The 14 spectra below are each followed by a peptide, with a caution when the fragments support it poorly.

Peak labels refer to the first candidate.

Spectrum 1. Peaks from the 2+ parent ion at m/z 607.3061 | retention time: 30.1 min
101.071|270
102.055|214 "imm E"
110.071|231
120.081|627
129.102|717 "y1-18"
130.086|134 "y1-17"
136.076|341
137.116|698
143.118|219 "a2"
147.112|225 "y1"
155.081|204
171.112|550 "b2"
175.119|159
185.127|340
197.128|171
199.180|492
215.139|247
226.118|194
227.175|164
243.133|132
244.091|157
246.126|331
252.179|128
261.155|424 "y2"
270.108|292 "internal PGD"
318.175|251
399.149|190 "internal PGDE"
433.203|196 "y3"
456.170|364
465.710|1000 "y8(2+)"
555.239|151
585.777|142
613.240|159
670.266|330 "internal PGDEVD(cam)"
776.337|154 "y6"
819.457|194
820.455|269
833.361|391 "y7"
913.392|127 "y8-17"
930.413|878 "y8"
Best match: LGLPGDEVD(cam)NK, 70%

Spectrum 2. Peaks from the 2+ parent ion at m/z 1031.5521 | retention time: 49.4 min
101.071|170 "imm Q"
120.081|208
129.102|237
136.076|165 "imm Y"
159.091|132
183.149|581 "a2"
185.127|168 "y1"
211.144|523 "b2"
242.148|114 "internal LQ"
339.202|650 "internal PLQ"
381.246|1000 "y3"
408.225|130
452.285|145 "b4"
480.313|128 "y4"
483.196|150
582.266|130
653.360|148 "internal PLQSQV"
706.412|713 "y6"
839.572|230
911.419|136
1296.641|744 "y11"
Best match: LPLQSQVGQYNQPEVPVR(+10), 90%

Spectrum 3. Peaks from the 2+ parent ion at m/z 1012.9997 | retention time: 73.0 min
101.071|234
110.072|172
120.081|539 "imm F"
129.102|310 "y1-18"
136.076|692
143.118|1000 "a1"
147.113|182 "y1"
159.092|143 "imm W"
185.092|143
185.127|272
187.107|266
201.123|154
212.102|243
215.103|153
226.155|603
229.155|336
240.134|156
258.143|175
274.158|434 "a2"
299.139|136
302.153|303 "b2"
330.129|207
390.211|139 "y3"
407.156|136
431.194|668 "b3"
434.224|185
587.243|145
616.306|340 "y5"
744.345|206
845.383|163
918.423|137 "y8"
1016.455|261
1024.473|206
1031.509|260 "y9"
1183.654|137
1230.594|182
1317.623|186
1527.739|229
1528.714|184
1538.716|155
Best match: (cam)-IMEFTTTLLNTSPEGWK, 35%

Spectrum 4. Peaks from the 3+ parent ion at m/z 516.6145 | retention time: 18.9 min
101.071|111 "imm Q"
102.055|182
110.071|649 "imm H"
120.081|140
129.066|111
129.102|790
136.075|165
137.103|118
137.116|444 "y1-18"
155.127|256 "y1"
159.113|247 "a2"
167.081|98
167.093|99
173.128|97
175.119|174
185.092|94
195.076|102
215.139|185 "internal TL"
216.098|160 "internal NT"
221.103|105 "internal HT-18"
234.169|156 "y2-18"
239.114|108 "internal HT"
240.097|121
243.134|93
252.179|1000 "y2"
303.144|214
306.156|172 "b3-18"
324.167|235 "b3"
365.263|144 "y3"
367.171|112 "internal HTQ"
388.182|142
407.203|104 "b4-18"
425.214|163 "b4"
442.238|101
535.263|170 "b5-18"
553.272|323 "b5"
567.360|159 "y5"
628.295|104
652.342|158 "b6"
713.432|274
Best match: SVHTQVNTNTTLPK(+8), 99%

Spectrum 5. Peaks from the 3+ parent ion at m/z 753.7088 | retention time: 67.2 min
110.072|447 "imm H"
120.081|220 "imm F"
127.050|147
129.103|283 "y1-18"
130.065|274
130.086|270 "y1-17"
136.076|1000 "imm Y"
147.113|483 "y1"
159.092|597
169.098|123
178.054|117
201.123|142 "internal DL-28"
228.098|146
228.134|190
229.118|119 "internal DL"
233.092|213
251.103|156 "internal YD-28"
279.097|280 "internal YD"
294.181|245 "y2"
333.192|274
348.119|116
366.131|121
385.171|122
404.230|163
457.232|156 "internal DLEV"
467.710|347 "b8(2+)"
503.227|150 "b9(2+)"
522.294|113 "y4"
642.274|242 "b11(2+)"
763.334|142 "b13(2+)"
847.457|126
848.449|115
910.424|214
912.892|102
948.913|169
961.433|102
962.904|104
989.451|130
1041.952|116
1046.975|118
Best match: NTH(cam)ATTHNAYDLEVIDIFK, 20% or NTHATTH(cam)NAYDLEVIDIFK, 20%
Positional isomers that this scan does not fully resolve.

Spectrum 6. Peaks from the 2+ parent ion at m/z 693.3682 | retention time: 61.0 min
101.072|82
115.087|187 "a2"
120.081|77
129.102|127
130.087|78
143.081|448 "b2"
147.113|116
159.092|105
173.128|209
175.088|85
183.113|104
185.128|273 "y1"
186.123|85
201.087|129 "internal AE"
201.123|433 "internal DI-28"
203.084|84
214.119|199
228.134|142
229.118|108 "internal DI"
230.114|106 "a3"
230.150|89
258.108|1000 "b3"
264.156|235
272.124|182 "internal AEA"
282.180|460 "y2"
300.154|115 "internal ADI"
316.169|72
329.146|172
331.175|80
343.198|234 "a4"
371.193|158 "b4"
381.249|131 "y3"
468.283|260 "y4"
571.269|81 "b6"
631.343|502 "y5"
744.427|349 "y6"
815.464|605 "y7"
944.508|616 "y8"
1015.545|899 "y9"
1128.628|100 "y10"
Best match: AADIAEALYSVPR(+10), 99%

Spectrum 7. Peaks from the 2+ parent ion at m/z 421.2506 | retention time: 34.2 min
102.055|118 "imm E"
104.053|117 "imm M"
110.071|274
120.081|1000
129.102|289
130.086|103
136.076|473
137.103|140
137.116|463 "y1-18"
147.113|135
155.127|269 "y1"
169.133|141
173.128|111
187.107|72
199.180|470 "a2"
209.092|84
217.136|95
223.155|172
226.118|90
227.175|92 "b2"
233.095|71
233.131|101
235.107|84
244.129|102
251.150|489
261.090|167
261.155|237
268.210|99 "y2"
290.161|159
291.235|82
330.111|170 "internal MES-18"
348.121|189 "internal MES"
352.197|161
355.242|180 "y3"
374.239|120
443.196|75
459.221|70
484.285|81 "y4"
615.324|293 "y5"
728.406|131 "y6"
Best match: LLMESIK(+8), 99%

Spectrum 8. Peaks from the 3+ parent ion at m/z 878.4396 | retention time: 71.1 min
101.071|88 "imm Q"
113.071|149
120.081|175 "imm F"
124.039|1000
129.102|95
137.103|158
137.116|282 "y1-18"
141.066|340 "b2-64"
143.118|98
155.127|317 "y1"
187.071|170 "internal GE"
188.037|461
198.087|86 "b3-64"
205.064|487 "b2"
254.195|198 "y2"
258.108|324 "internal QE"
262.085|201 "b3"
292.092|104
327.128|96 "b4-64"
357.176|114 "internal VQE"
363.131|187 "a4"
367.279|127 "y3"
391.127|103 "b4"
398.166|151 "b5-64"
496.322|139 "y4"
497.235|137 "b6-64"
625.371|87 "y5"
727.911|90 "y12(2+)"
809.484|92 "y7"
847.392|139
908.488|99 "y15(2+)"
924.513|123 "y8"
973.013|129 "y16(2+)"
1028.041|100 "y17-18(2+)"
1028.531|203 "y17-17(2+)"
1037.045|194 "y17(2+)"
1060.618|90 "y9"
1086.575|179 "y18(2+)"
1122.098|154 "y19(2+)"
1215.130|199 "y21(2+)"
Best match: GM(ox)GEAVQEFVDK(+8)EEK(+8)DAIEELVK(+8), 99%

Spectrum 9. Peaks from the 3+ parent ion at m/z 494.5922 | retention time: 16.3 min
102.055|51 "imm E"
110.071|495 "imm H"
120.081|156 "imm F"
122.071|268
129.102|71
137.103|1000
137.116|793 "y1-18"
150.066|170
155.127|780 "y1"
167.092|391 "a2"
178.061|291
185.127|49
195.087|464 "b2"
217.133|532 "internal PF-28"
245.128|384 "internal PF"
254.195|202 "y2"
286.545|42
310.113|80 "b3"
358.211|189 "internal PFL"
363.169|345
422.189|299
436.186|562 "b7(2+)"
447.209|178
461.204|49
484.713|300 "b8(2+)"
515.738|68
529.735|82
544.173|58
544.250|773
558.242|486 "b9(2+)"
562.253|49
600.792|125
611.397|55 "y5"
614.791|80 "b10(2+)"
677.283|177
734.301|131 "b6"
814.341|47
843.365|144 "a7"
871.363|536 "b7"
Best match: GHDER(+10)EHPFLVK(+8), 99%

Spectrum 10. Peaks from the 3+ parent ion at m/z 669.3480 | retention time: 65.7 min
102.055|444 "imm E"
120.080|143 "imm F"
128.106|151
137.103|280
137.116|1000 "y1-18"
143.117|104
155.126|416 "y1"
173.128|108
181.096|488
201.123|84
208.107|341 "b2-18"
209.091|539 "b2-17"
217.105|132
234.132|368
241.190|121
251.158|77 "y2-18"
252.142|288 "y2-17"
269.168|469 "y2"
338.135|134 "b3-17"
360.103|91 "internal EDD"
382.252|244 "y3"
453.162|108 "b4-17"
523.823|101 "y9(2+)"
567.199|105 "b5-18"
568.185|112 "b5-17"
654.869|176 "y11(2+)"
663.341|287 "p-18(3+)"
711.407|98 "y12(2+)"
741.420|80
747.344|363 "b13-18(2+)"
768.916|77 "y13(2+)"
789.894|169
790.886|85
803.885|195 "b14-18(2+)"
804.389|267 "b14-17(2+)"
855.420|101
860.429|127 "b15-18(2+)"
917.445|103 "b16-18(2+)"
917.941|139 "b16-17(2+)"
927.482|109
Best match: QPEDDLFDR(+10)LNTGILNK(+8), 90%

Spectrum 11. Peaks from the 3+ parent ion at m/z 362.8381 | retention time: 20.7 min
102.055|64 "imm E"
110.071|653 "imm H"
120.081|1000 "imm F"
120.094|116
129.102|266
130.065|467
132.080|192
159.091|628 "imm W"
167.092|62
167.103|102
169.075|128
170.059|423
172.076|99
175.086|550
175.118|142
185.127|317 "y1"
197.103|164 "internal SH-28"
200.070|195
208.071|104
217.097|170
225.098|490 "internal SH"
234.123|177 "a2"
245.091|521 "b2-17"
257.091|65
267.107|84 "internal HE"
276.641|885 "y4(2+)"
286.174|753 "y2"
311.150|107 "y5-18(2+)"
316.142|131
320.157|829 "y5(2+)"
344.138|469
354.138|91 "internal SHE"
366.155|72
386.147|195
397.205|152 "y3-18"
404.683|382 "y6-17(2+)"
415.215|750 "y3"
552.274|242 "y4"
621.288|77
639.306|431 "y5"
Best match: NFWSHETR(+10), 99%

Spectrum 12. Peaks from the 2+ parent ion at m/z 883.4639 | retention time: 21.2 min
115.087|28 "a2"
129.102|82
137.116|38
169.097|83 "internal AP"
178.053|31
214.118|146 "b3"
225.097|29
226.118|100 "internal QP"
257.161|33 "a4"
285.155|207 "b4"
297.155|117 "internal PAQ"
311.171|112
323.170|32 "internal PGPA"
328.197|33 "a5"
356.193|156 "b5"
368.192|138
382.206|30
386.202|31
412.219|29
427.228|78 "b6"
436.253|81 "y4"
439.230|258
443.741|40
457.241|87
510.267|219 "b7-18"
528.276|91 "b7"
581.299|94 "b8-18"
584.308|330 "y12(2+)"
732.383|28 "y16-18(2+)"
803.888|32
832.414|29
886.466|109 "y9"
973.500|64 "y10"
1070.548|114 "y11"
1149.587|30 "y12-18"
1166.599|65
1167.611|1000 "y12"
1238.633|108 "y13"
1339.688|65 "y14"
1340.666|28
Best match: AAAAAATAPPSPGPAQPGPR(+10), 99%

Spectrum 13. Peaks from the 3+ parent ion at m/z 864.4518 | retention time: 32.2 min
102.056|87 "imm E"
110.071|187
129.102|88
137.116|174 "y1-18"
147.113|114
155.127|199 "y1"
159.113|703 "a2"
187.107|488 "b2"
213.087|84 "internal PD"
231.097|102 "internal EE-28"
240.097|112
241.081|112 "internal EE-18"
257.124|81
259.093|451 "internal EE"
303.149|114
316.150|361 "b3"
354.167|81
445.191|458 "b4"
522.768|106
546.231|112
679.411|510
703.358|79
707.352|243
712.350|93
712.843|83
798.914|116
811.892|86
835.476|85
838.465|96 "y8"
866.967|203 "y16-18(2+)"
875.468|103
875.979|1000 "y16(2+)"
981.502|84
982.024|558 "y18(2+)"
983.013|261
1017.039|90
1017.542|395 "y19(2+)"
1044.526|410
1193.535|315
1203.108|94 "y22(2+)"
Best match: SVEEIAPDPSEAK(+8)R(+10)PEPPSTSTLK(+8), 90%

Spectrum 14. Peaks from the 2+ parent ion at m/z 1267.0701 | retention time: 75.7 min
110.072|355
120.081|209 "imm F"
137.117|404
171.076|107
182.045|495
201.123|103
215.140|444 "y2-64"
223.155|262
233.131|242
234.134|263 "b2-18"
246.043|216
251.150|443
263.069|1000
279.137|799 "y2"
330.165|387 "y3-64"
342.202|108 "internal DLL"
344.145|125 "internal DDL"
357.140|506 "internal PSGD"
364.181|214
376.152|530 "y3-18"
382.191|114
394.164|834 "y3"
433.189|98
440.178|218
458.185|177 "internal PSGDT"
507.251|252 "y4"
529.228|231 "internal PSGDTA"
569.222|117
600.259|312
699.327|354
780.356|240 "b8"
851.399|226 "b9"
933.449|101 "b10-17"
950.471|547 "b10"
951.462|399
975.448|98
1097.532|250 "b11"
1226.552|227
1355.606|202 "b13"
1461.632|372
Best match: DK(+8)PSGDTAAVFEEGGDVDDLLDM(ox)I, 90%

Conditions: The sample under study is from Homo sapiens. The sample: strain: HEK293T; material: nuclear extract pull-down; extract: mononucleosome pull-down, in-gel digest; bait: H2AK119ub1 mononucleosome and unmodified H2A mononucleosome mixed. The proteins underwent trypsin digestion. Instrument used: Q Exactive. Fragmentation used: HCD.